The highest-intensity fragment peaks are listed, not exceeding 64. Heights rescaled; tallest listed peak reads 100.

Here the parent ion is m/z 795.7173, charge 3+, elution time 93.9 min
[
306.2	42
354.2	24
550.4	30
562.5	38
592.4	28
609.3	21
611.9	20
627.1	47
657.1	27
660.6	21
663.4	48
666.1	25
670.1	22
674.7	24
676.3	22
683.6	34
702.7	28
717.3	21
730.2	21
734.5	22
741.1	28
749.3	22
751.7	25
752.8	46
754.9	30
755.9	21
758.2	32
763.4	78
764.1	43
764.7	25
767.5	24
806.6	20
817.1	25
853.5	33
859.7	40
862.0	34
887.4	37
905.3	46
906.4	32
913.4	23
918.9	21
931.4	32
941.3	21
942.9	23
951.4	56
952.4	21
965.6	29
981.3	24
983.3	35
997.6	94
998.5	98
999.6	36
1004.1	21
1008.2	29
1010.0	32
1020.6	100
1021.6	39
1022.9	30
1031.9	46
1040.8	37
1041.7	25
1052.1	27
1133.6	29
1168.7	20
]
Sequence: EGGQLGKHSTEQIDELLEDMR
Est. probability: 0.99
Also possible: nothing close
PTMs: none
Elemental formula: C98H161N29O38S
Backbone bonds with an ion: 9 of 20
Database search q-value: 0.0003
Protein match: Large ribosomal subunit protein uL30 (rpl30, A0A8T5CUY6)
Protein's organism: Haloferax volcanii
Order taken from the database: G2-L5, G6-Q12, E15-L16, M20-R21
Explained peaks: 306.2 is y2, 354.2 is b4-H2O, 550.4 is y4, 627.1 is b12^2+, 663.4 is y5, 683.6 is b13^2+, 741.1 is b14^2+, 752.8 is y20^3+, 862.0 is b16^2+, 905.3 is y7, 906.4 is y7 13C, 918.9 is b17^2+, 951.4 is y16^2+, 983.3 is b18^2+, 1020.6 is y8, 1021.6 is y8 13C, 1040.8 is b19^2+, 1133.6 is y9

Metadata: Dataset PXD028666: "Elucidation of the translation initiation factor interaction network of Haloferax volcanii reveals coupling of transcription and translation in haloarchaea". Sample from Haloferax volcanii. The sample: material: cytoplasmic extract, nickel affinity eluate; extract: His6-tag co-affinity isolation, tryptic digest. Digestion protease: trypsin. Instrument: LTQ Orbitrap Velos; fragmentation: CID. Expect fragment mass errors of up to 0.5 m/z.